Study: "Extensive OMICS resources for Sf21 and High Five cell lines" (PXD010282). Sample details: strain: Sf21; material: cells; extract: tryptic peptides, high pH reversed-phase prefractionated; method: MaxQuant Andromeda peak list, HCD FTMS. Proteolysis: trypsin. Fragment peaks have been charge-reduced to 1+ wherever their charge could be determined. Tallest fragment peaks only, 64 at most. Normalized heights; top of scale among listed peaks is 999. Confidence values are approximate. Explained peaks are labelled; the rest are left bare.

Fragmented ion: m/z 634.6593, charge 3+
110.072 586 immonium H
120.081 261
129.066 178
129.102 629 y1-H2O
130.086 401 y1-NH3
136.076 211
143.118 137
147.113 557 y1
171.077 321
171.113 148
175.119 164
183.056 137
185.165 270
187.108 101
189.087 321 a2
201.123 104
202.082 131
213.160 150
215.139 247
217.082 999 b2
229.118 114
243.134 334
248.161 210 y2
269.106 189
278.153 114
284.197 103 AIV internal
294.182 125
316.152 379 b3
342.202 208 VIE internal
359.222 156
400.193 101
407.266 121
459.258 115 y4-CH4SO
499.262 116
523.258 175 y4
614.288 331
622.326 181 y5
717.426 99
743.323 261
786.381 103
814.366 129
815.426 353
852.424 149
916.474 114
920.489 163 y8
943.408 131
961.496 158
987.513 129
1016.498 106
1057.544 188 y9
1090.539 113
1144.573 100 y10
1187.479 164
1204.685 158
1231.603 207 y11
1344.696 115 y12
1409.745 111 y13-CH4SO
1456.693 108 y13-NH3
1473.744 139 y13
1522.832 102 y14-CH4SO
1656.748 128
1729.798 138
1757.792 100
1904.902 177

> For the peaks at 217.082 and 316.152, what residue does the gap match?
The two peaks differ by 99.070; this matches valine (V), residue mass 99.068.

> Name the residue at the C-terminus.
It is lysine (K).

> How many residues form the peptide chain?
The peptide is 17 residues long.

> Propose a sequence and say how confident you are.
TDVIEISSHNAIVM(+15.99)QTK, 99%

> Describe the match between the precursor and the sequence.
The calculated value is m/z 634.6594, and the resulting error is -0.2 ppm.

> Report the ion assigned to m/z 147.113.
The identity of the m/z 147.113 peak is y1: the last residue (K), charge 1+.